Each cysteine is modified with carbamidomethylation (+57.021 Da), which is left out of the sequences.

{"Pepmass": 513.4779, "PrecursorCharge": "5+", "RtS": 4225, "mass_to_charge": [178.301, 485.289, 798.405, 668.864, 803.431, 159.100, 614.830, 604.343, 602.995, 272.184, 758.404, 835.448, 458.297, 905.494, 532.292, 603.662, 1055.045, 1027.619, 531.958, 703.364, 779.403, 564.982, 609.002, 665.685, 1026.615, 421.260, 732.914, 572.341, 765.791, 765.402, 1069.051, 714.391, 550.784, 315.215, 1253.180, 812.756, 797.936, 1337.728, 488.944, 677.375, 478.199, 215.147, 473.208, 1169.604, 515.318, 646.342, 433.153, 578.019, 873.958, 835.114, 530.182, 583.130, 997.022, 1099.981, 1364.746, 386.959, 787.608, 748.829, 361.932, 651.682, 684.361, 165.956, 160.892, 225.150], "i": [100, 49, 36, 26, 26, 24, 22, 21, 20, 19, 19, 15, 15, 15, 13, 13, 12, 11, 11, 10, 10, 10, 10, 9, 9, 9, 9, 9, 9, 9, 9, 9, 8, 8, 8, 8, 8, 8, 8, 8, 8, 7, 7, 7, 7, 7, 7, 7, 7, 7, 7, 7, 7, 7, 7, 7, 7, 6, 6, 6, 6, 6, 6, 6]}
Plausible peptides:
  LVEVNGENVEKETHQQVVSRIR (confidence 99%)
PTMs: none
Chemical formula: C108H183N35O37
Precursor mass error: +0.7 ppm
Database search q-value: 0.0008
Source protein: Na(+)/H(+) exchange regulatory cofactor NHE-RF1 (NHERF1, O14745)
Position in protein: 59-80
Stretches of unproven order: L1-V4, G6-E7, T13-H14, Q16-V18
Peak annotations: 159.100: z1, 272.184: z2, 421.260: z7²⁺, 458.297: c4, 485.289: z8²⁺, 488.944: z12³⁺, 515.318: z4, 531.958: z13³⁺, 532.292: z13³⁺+i, 564.982: z14³⁺, 572.341: c5, 602.995: z15³⁺, 604.343: z10²⁺, 614.830: c11²⁺, 668.864: z11²⁺, 732.914: z12²⁺, 758.404: c7, 798.405: c14²⁺, 997.022: z17²⁺, 1069.051: c19²⁺, 1337.728: z11+H

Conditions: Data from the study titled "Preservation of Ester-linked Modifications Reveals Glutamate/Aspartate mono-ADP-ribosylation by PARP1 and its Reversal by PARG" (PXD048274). The sample was taken from Homo sapiens. Experimental condition: strain: U2OS; material: cells; genotype: HPF1 knockout; treatment: hydrogen peroxide; dose: 2 mM; time: 10 min; extract: nuclear soluble fraction, mono-ADP-ribose peptide enrichment. The proteins had been digested by trypsin. Precursors were fragmented using ETD; instrument: Orbitrap Fusion Lumos.